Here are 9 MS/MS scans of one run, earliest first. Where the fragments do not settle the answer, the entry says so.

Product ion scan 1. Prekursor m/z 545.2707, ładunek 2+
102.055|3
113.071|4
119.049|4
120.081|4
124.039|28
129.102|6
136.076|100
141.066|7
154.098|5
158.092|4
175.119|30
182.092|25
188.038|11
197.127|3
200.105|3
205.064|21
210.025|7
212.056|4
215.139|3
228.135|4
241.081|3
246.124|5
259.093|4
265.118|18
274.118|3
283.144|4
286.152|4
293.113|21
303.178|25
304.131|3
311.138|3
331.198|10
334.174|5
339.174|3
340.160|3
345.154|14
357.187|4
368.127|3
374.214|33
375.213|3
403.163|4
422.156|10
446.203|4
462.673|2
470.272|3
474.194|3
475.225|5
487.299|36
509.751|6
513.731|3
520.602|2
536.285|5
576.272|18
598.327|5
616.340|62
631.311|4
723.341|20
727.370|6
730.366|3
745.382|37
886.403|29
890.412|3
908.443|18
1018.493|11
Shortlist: unknown

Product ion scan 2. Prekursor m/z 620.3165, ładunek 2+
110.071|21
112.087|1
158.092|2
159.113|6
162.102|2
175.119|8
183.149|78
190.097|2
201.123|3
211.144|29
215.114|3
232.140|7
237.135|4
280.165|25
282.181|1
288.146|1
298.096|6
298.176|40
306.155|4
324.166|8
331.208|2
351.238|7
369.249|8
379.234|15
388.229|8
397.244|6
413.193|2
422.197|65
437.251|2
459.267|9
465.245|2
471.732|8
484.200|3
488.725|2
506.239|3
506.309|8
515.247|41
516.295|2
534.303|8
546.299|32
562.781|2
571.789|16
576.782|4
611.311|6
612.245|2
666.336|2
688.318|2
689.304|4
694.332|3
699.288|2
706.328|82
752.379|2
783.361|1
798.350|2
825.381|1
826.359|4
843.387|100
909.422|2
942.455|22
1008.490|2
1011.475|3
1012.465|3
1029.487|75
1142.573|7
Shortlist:
  PISVHC[+57.0215]SAGVGR - firm, 99%
Monoisotopic mass: 1238.6190 Da
Explained intensity: 96%
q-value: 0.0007
Marked peaks:
110.071	H immonium
112.087	R-NH3 immonium
158.092	y_1-NH3
175.119	y_1
183.149	a_2
201.123	internal IS
211.144	b_2
215.114	y_2-NH3
232.140	y_2
237.135	internal VH
280.165	b_3-H2O
298.096	internal HC[+57.0215]
298.176	b_3
306.155	internal SVH-H2O
324.166	internal SVH
331.208	y_3
369.249	a_4
379.234	b_4-H2O
388.229	y_4
397.244	b_4
413.193	y_8-H2O^2
422.197	y_8^2
437.251	internal ISVH
459.267	y_5
471.732	y_9^2
484.200	internal SVHC[+57.0215]
506.239	y_10-H2O^2
506.309	a_5
515.247	y_10^2
516.295	b_5-H2O
534.303	b_5
546.299	y_6
562.781	y_11-H2O^2
571.789	y_11^2
611.311	parent-H2O^2
666.336	a_6
688.318	y_7-H2O
689.304	y_7-NH3
694.332	b_6
706.328	y_7
825.381	y_8-H2O
826.359	y_8-NH3
843.387	y_8
909.422	b_9
942.455	y_9
1008.490	b_10
1011.475	y_10-H2O
1012.465	y_10-NH3
1029.487	y_10
1142.573	y_11

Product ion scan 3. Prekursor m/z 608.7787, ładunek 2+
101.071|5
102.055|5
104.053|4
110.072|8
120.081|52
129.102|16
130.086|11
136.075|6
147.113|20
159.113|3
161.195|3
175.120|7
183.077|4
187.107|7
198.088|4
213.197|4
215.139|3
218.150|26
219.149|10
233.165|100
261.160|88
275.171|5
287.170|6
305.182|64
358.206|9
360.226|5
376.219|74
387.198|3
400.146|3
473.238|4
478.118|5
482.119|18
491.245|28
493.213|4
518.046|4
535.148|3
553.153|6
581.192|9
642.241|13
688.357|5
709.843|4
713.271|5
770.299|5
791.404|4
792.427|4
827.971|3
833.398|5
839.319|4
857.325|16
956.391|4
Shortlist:
  LFVSGAC[+47.9847]DASAK - good, 90%
Monoisotopic mass: 1215.5442 Da
Explained intensity: 79%
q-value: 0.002
Marked peaks:
120.081	F immonium
129.102	y_1-H2O
130.086	y_1-NH3
147.113	y_1
159.113	internal VS-CO
187.107	internal VS
218.150	y_2
233.165	a_2
261.160	b_2
287.170	y_3-H2O
305.182	y_3
358.206	y_4-H2O
360.226	b_3
376.219	y_4
473.238	y_5-H2O
491.245	y_5
642.241	y_6
713.271	y_7
770.299	y_8
839.319	y_9-H2O
857.325	y_9
956.391	y_10

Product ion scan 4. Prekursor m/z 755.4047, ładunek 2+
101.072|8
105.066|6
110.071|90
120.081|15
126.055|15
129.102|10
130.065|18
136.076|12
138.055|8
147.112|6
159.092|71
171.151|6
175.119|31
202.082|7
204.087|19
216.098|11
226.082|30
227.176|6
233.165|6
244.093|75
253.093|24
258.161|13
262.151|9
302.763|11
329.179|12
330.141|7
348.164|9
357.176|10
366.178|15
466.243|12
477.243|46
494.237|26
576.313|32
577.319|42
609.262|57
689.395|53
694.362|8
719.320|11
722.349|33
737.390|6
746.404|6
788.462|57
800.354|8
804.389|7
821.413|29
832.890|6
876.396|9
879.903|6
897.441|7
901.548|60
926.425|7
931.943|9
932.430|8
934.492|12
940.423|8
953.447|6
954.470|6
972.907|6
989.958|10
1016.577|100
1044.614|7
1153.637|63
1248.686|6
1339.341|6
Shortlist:
  [+27.9949]-SQIHDIVLVGGSTR - fair, 80%
  S[+27.9949]QIHDIVLVGGSTR - speculative, 5%
The doubt is over which residue is modified.
Marked peaks (best match):
101.072	Q immonium
110.071	H immonium
175.119	y_1
202.082	internal GGS
216.098	a_2
226.082	b_2-H2O
244.093	b_2
253.093	internal HD
258.161	y_2-H2O
329.179	a_3
357.176	b_3
366.178	internal IHD
466.243	a_4
477.243	y_5
494.237	b_4
576.313	y_6
577.319	y_11^2
609.262	b_5
689.395	y_7
722.349	b_6
746.404	parent-H2O^2
788.462	y_8
804.389	b_7-NH3
821.413	b_7
901.548	y_9
934.492	b_8
1016.577	y_10
1153.637	y_11

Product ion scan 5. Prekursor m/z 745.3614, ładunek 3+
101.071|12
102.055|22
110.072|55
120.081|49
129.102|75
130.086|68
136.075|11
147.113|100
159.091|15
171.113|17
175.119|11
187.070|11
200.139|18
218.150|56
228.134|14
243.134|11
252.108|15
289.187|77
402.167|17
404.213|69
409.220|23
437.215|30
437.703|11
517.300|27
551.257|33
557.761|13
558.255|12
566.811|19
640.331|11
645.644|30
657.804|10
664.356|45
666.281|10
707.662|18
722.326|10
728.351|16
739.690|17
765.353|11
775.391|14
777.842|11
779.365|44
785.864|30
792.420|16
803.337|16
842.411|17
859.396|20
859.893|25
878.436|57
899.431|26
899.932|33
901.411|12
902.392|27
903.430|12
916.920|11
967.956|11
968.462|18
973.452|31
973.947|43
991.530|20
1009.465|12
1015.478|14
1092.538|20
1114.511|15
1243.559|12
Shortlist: unassigned

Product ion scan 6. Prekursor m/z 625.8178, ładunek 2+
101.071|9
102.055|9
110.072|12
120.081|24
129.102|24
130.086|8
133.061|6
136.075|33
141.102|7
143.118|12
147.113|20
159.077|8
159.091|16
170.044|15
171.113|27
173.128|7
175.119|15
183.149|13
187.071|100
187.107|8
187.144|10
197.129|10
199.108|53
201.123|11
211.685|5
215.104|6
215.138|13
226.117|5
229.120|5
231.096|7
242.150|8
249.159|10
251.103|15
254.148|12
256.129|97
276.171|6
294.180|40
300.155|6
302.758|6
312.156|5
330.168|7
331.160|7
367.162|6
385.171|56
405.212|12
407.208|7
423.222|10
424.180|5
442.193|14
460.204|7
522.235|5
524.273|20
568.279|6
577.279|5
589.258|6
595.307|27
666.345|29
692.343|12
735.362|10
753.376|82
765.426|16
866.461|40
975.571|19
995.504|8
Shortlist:
  [+27.9949]-GLGEISAATEFK - good, 90%
Monoisotopic mass: 1249.6190 Da
Explained intensity: 69%
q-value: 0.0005
Marked peaks:
102.055	E immonium
120.081	F immonium
129.102	y_1-H2O
130.086	y_1-NH3
147.113	y_1
159.077	internal SA
171.113	a_2
173.128	internal IS-CO
187.071	internal GE
199.108	b_2
201.123	internal IS
231.096	internal TE
256.129	b_3
276.171	y_2-H2O
294.180	y_2
300.155	internal LGE
312.156	internal EIS-H2O
330.168	internal EIS
331.160	internal SAAT
367.162	b_4-H2O
385.171	b_4
405.212	y_3-H2O
423.222	y_3
524.273	y_4
595.307	y_5
666.345	y_6
735.362	y_7-H2O
753.376	y_7
866.461	y_8
995.504	y_9

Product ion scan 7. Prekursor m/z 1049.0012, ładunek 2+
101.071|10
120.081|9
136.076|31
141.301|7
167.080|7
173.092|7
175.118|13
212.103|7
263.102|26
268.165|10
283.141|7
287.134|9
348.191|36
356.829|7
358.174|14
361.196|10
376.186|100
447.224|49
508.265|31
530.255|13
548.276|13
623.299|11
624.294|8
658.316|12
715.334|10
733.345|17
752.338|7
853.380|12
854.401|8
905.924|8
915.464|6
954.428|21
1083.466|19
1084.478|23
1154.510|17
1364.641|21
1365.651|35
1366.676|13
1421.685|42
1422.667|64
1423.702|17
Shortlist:
  [+27.9949]-AYIATQGPLAETTEDFWR - good, 90%
Monoisotopic mass: 2095.9851 Da
Explained intensity: 76%
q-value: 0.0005
Marked peaks:
101.071	Q immonium
120.081	F immonium
136.076	Y immonium
173.092	internal AT
175.118	y_1
263.102	b_2
268.165	internal GPL
283.141	internal QGP
287.134	internal TQG
348.191	a_3
358.174	b_3-H2O
361.196	y_2
376.186	b_3
447.224	b_4
508.265	y_3
530.255	b_5-H2O
548.276	b_5
623.299	y_4
658.316	b_6-H2O
715.334	b_7-H2O
733.345	b_7
752.338	y_5
853.380	y_6
954.428	y_7
1083.466	y_8
1084.478	y_8+i
1154.510	y_9
1364.641	y_11
1421.685	y_12

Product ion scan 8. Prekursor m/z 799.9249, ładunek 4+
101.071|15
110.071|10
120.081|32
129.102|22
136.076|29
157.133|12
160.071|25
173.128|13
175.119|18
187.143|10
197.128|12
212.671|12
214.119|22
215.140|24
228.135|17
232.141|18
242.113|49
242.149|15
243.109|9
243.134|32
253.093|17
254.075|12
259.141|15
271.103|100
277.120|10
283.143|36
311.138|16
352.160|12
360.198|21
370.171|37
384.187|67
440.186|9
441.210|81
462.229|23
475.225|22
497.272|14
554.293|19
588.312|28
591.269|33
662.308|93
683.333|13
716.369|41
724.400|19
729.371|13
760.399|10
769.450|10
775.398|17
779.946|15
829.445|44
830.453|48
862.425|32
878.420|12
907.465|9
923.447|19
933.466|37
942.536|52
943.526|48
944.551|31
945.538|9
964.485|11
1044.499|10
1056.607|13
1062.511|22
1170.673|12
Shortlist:
  [+27.9949]-NVQALEIELQSQLALKQSLEASLAETEGR - good, 90%
Monoisotopic mass: 3195.6623 Da
Explained intensity: 35%
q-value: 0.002
Marked peaks:
101.071	Q immonium
175.119	y_1
214.119	a_2
232.141	y_2
242.113	b_2
352.160	b_3-H2O
370.171	b_3
441.210	b_4
462.229	y_4
554.293	b_5
591.269	y_5
662.308	y_6
683.333	b_6
775.398	y_7
862.425	y_8
907.465	b_8-H2O
933.466	y_9
1044.499	y_10-H2O
1062.511	y_10

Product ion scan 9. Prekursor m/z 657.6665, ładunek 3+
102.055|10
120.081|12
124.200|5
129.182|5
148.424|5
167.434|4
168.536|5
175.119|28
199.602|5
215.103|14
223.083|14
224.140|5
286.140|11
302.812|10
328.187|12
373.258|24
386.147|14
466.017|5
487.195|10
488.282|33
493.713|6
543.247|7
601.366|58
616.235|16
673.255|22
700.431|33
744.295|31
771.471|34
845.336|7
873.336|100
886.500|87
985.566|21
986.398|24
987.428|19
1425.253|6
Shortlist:
  [+27.9949]-GHYTEGAELVDAVLDVVR - good, 90%
Monoisotopic mass: 1969.9745 Da
Explained intensity: 85%
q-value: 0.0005
Marked peaks:
102.055	E immonium
175.119	y_1
215.103	internal VD
223.083	b_2
286.140	internal VDA
328.187	internal LVD
373.258	y_3
386.147	b_3
487.195	b_4
488.282	y_4
493.713	b_9^2
543.247	b_10^2
601.366	y_5
616.235	b_5
673.255	b_6
700.431	y_6
744.295	b_7
771.471	y_7
845.336	a_8
873.336	b_8
886.500	y_8
985.566	y_9

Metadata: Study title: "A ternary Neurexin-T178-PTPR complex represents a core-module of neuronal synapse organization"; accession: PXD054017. Species in the dataset: Mus musculus and Rattus norvegicus. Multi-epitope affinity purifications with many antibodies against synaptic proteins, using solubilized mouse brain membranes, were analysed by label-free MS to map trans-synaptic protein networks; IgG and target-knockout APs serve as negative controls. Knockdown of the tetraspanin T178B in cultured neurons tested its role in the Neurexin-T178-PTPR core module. The sample was digested using trypsin.